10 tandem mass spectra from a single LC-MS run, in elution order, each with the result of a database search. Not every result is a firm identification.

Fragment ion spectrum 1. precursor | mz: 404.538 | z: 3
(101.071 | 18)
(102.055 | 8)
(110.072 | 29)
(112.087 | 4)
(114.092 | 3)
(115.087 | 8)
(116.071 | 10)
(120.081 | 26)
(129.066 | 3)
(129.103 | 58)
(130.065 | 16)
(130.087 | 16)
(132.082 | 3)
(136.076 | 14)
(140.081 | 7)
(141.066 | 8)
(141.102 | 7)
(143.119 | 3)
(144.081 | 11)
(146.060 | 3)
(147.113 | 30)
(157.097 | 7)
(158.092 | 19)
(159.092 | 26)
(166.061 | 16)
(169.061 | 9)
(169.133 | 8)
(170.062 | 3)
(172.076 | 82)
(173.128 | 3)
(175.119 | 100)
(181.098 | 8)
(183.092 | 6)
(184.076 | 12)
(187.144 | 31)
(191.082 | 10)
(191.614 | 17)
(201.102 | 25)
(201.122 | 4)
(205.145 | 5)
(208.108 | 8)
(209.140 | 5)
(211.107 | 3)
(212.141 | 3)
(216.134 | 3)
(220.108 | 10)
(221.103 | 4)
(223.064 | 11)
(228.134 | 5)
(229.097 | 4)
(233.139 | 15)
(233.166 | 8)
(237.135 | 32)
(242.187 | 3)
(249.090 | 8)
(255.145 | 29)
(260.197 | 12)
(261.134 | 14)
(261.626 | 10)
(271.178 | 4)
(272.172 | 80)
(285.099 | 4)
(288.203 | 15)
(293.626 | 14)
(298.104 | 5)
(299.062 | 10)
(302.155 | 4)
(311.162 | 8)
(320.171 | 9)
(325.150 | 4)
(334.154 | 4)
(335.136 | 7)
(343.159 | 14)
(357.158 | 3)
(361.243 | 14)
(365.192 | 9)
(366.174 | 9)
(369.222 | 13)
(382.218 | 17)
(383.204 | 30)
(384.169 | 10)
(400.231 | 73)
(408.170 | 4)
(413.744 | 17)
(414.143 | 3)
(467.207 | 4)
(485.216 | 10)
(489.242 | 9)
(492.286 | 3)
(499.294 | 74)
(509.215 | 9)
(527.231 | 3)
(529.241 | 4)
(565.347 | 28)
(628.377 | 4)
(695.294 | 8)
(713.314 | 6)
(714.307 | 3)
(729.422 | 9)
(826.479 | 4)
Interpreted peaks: none made
Peptide call: unidentified
Precursor neutral mass: 1210.592 Da

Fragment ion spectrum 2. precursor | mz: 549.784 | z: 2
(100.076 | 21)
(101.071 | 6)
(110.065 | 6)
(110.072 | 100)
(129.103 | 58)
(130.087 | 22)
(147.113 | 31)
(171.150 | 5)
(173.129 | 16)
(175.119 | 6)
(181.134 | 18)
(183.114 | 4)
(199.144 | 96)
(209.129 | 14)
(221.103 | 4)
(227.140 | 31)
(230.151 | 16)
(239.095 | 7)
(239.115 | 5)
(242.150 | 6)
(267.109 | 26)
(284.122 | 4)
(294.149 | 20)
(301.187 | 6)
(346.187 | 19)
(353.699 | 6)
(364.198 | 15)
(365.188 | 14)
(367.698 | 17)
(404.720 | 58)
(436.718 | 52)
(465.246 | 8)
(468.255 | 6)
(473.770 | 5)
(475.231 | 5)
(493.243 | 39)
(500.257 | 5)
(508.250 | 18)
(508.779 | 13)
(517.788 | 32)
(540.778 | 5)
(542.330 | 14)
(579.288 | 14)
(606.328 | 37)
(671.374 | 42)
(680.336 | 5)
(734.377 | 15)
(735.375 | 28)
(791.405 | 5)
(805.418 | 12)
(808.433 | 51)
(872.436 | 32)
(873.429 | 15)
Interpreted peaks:
y1 +K: 147.113
y2 +M[+15.9949]: 294.149
y3 +A: 365.188
y6 +ELQ: 735.375
y7 +H: 872.436
y7++: 436.718
b2 +[+26.0157]-VT: 227.140
b3 +H: 364.198
b4 +E: 493.243
b5 +L: 606.328
b6 +Q: 734.377
b6++: 367.698
b7 +A: 805.418
y1-H2O: 129.103
y1-NH3: 130.087
y2-CH4SO: 230.151
y3-CH4SO: 301.187
y5-CH4SO: 542.330
y6-CH4SO: 671.374
y7-CH4SO: 808.433
y7-CH4SO++: 404.720
b2-H2O: 209.129
b3-H2O: 346.187
b4-H2O: 475.231
a2: 199.144
a4: 465.246
prec-CH4SO++: 517.788
prec-H2O++: 540.778
internal-TH-H2O: 221.103
internal-TH: 239.115
internal-LQ: 242.150
internal-HE: 267.109
internal-HELQ: 508.250
immonium Q: 101.071
immonium H: 110.072
Peptide call: [+26.0157]-VTHELQAM[+15.9949]K, fair, 80%
Precursor neutral mass: 1097.553 Da

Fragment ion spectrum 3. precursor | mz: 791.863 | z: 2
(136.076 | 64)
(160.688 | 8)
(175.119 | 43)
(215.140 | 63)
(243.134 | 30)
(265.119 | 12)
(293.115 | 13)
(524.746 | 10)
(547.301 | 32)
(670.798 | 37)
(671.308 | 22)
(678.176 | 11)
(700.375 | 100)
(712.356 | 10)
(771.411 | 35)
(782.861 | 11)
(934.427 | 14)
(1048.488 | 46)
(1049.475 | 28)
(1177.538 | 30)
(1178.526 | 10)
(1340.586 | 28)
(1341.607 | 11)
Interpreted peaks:
y1 +R: 175.119
y6: 700.375
y7 +A: 771.411
y9 +NM[+31.9898]: 1048.488
y9++: 524.746
y10 +E: 1177.538
y11 +Y: 1340.586
y11++: 670.798
b2 +EI: 243.134
a2: 215.140
prec-H2O++: 782.861
internal-YE-CO: 265.119
internal-YE: 293.115
immonium Y: 136.076
Peptide call: EIYENM[+31.9898]APGENKR, good, 90%
PTMs: dioxidation on M6; Species: Homo sapiens; Precursor neutral mass: 1581.711 Da

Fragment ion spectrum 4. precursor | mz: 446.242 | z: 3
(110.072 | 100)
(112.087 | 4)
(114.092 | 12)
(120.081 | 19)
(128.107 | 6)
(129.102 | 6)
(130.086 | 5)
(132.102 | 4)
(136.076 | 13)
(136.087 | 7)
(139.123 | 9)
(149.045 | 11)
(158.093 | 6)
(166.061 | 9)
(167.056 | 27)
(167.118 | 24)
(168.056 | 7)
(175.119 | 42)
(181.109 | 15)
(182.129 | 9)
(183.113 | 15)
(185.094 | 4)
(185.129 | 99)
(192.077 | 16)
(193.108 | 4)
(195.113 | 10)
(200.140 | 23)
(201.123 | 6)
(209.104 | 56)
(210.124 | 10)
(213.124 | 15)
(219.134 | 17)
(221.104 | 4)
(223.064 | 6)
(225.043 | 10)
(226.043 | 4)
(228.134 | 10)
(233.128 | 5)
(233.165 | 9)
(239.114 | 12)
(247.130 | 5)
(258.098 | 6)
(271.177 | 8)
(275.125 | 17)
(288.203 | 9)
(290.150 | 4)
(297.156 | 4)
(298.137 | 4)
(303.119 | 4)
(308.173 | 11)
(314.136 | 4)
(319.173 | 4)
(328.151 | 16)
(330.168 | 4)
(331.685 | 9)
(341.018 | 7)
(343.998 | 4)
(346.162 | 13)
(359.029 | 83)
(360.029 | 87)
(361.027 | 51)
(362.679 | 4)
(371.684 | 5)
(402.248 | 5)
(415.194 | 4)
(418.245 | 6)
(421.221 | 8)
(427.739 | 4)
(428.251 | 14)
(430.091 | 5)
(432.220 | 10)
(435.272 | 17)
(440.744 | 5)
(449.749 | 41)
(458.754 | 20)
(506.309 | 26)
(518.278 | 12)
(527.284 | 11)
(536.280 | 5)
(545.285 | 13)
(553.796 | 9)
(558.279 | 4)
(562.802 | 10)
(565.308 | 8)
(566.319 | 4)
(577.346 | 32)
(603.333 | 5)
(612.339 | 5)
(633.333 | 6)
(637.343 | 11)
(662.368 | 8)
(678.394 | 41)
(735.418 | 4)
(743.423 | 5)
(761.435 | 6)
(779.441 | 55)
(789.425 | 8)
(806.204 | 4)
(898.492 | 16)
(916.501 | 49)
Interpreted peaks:
y1 +R: 175.119
y2 +I: 288.203
y3 +F: 435.272
y4 +A: 506.309
y5 +A: 577.346
y6 +T: 678.394
y7 +T: 779.441
y8 +H: 916.501
y8++: 458.754
y9++ +H: 527.284
y10++ +A: 562.802
y11++ +V: 612.339
b2 +[+42.0106]-AV: 213.124
b4 +AH: 421.221
b5 +H: 558.279
b6++ +T: 330.168
y1-NH3: 158.093
y2-NH3: 271.177
y3-NH3: 418.245
y7-H2O: 761.435
y8-H2O: 898.492
y8-H2O++: 449.749
y9-H2O++: 518.278
y10-H2O++: 553.796
y11-H2O++: 603.333
b2-H2O: 195.113
b7-H2O++: 371.684
a2: 185.129
internal-AH-CO: 181.109
internal-AH: 209.104
internal-HT-H2O: 221.104
internal-HT: 239.114
internal-HH-CO: 247.130
internal-HH: 275.125
internal-AAF: 290.150
internal-VAH: 308.173
internal-AHH: 346.162
immonium H: 110.072
immonium R-NH3: 112.087
immonium F: 120.081
Peptide call: [+42.0106]-AVAHHTTAAFIR, good, 85%
PTMs: acetylation on the N-terminus; Species: Homo sapiens; Precursor neutral mass: 1335.704 Da

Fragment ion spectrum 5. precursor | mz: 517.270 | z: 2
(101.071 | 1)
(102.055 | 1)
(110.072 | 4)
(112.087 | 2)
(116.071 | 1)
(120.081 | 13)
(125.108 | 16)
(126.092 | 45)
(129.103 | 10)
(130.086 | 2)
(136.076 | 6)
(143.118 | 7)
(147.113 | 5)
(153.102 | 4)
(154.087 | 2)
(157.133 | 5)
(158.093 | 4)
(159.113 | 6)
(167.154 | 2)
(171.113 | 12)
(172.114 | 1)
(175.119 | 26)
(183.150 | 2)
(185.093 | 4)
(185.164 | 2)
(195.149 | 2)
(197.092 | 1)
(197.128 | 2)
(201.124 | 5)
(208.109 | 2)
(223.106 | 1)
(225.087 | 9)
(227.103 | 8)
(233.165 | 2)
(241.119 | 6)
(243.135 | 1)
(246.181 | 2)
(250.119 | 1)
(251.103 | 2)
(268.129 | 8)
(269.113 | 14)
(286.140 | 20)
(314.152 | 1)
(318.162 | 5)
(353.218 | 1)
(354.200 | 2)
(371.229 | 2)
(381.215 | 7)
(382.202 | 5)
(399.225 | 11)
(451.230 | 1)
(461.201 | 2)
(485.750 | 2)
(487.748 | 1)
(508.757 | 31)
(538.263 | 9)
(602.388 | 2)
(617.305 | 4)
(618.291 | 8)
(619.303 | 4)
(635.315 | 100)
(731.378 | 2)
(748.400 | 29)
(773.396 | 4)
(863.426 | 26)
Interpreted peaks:
y1 +R: 175.119
y3 +FE: 451.230
y4 +S: 538.263
y5 +P: 635.315
y5++: 318.162
y6 +I: 748.400
y7 +D: 863.426
b1 +[+42.0106]-K: 171.113
b2 +D: 286.140
b3 +I: 399.225
y1-NH3: 158.093
y5-H2O: 617.305
y5-NH3: 618.291
y6-NH3: 731.378
b2-H2O: 268.129
b2-NH3: 269.113
b3-H2O: 381.215
b3-NH3: 382.202
a1: 143.118
a3: 371.229
prec-NH3++: 508.757
internal-PS: 185.093
internal-PSFE: 461.201
immonium E: 102.055
immonium R-NH3: 112.087
immonium F: 120.081
Peptide call: [+42.0106]-KDIPSFER, good, 90%
PTMs: acetylation on the N-terminus; Species: Homo sapiens; Precursor neutral mass: 1032.525 Da

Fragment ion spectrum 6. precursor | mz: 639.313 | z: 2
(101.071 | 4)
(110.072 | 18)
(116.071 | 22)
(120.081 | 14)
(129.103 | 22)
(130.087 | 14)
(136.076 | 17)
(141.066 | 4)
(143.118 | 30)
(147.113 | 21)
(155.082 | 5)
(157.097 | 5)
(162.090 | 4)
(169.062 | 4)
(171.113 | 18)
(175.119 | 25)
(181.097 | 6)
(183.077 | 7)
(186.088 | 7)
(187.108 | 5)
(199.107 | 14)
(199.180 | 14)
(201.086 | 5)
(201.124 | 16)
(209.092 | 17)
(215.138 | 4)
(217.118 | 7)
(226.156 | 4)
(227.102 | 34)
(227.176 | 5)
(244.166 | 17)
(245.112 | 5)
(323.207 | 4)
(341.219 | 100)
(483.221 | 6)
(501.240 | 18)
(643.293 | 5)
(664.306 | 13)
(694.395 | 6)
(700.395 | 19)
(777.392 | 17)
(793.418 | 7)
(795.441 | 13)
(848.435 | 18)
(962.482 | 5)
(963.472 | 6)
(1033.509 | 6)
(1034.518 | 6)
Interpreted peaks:
y1 +K: 147.113
y2 +P: 244.166
y3 +P: 341.219
y5 +YC[+57.0215]: 664.306
y7 +AI: 848.435
y8 +N: 962.482
y9 +A: 1033.509
b2 +[+42.0106]-TT: 245.112
b5 +ANA: 501.240
b7 +IY: 777.392
y1-H2O: 129.103
y1-NH3: 130.087
y2-H2O: 226.156
y3-H2O: 323.207
b2-H2O: 227.102
b5-H2O: 483.221
a1: 116.071
a2: 217.118
internal-AN: 186.088
immonium Y: 136.076
y9 13C: 1034.518
Peptide call: [+42.0106]-TTANAIYC[+57.0215]PPK, good, 85%
PTMs: acetylation on the N-terminus and carbamidomethylation on C8; Species: Homo sapiens; Precursor neutral mass: 1276.611 Da

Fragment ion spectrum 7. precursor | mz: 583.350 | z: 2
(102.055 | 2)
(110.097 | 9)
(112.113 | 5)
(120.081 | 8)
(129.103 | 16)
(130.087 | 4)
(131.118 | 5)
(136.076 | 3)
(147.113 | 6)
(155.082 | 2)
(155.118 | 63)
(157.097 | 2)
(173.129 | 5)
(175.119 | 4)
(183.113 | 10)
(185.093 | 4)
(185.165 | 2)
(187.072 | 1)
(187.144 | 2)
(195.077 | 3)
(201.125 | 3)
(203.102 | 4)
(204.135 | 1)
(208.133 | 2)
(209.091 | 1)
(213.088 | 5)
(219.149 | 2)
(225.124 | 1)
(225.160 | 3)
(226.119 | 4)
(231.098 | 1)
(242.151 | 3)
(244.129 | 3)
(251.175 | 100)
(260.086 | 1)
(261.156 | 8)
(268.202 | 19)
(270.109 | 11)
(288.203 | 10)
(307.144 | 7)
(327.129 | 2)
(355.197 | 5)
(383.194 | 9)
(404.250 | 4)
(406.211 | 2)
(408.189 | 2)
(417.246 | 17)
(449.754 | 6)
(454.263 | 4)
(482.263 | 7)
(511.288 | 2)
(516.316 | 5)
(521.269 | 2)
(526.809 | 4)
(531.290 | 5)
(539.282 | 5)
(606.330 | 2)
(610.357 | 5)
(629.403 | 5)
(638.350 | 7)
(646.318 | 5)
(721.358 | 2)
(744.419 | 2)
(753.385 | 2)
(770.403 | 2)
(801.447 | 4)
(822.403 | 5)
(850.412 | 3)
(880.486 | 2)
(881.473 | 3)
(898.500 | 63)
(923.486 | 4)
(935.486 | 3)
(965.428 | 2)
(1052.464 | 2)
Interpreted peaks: none made
Peptide call: no reliable match
Precursor neutral mass: 1164.685 Da

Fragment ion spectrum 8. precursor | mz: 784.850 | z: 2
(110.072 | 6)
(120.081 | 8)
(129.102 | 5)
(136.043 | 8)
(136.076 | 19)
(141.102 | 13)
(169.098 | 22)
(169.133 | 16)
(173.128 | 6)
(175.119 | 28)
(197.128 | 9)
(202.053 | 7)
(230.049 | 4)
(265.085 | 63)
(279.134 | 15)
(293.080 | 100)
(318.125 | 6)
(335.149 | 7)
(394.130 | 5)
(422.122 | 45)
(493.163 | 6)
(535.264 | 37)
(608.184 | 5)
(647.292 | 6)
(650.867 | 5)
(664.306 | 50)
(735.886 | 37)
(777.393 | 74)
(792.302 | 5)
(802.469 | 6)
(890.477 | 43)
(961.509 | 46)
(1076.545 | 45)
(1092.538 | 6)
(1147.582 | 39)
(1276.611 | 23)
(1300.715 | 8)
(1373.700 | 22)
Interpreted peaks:
y1 +R: 175.119
y2 +C[+57.0215]: 335.149
y4 +SL: 535.264
y5 +E: 664.306
y6 +I: 777.393
y7 +L: 890.477
y8 +A: 961.509
y9 +D: 1076.545
y10 +A: 1147.582
y11 +E: 1276.611
b2 +M[+31.9898]E: 293.080
b3 +E: 422.122
b4 +A: 493.163
b5 +D: 608.184
b7 +AL: 792.302
y2-NH3: 318.125
a1: 136.043
a2: 265.085
a3: 394.130
Peptide call: M[+31.9898]EEADALIESLC[+57.0215]R, good, 85%
PTMs: dioxidation on M1 and carbamidomethylation on C12; Species: Homo sapiens; Precursor neutral mass: 1567.685 Da

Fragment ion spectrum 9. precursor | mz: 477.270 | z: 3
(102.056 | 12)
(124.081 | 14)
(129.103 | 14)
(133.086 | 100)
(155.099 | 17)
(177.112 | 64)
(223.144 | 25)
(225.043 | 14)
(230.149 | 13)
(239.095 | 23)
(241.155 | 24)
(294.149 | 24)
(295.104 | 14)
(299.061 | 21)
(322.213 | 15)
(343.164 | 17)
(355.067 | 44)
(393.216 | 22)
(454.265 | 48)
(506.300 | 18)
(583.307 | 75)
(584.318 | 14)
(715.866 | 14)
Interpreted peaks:
y2 +M[+15.9949]K: 294.149
y3 +V: 393.216
y4 +L: 506.300
b2 +[+26.0157]-IT: 241.155
b4 +VN: 454.265
b5 +E: 583.307
y1-H2O: 129.103
y2-CH4SO: 230.149
b2-H2O: 223.144
b3-H2O: 322.213
internal-VNE: 343.164
immonium E: 102.056
Peptide call: [+26.0157]-ITVNEVELLVM[+15.9949]K, good, 90%
PTMs: an acetaldehyde adduct on the N-terminus and oxidation on M11; Species: Homo sapiens; Precursor neutral mass: 1428.788 Da

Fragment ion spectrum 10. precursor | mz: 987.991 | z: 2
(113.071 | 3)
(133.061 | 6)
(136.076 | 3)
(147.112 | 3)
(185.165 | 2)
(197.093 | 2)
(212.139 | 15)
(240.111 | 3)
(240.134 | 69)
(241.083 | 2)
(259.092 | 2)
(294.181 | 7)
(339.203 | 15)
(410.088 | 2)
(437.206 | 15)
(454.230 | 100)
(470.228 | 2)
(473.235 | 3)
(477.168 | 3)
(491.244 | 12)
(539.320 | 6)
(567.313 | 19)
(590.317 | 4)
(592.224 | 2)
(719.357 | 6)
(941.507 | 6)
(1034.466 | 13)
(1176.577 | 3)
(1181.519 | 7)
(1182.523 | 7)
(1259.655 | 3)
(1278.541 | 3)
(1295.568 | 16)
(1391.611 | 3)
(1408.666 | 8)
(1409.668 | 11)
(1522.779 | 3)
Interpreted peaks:
y1 +K: 147.112
y4 +NTE: 491.244
y5 +V: 590.317
y6 +E: 719.357
y9 +GEE: 1034.466
y10 +F: 1181.519
y11 +N: 1295.568
y12 +I: 1408.666
b2 +[+26.0157]-VN: 240.134
b3 +V: 339.203
b4 +D: 454.230
b5 +I: 567.313
b8 +INF: 941.507
y4-H2O: 473.235
y11-NH3: 1278.541
b4-NH3: 437.206
a2: 212.139
a5: 539.320
internal-EE-H2O: 241.083
internal-EE: 259.092
y10 13C: 1182.523
y12 13C: 1409.668
Peptide call: [+26.0157]-VNVDIINFGEEEVNTEK, good, 85%
PTMs: an acetaldehyde adduct on the N-terminus; Precursor neutral mass: 1973.967 Da

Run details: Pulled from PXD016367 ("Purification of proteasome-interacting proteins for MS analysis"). The sample originates from Homo sapiens. Sample details: strain: HCT116; material: cells; genotype: PSMD6-EGFP-3xFLAG knock-in (homozygous); treatment: formaldehyde cross-linking 0.2%; extract: anti-FLAG pull-down, FLAG peptide elution. The protease here was trypsin. Data were collected with HCD fragmentation on Q Exactive.